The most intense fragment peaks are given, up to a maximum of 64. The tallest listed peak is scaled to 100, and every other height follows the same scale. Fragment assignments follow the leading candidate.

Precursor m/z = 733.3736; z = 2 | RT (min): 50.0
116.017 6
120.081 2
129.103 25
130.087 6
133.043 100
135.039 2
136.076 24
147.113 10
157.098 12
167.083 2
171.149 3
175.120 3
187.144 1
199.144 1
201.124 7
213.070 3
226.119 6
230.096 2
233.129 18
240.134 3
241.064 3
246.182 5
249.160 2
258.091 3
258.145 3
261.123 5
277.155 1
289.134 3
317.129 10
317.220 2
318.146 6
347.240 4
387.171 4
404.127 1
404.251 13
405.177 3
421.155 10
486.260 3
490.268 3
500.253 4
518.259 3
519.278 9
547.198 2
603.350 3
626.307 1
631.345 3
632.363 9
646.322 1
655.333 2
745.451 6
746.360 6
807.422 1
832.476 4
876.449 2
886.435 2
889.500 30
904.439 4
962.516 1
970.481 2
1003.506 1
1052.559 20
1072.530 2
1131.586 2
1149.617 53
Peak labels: y1 147.113 | y2 246.182 | y3 317.220 | y4 404.251 | y5 519.278 | y6 632.363 | y7 745.451 | y8 832.476 | y9 889.500 | y10 1052.559 | y11 1149.617 | y12++ 655.333 | b2 157.098 | b3 317.129 | y1-NH3 130.087 | y12-H2O++ 646.322 | a2 129.103 | a3 289.134 | internal-SL 201.124 | internal-C(+57.02)P-CO 230.096 | internal-PY-CO 233.129 | internal-GSL-H2O 240.134 | internal-C(+57.02)P 258.091 | internal-GSL 258.145 | internal-PY 261.123 | internal-PYG 318.146 | internal-PYGS 405.177 | internal-C(+57.02)PY 421.155 | internal-PYGSL 518.259 | internal-PYGSLL 631.345 | imm C(cam) 133.043 | imm Y 136.076
Suggested sequence: GVC(+57.02)PYGSLLDSAVK (confident)
PTMs: carbamidomethylation on C3 | Chemical formula: C64H104N16O21S | Theoretical neutral mass: 1464.7283 Da | Precursor error: +3.0 ppm | Share of listed intensity explained: 83% | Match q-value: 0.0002 | Order not fixed by the main ion series: G1-V2

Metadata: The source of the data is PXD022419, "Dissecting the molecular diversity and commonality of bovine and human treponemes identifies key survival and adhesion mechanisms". Protease for the digest: trypsin. Tandem mass spectra were obtained on Q Exactive.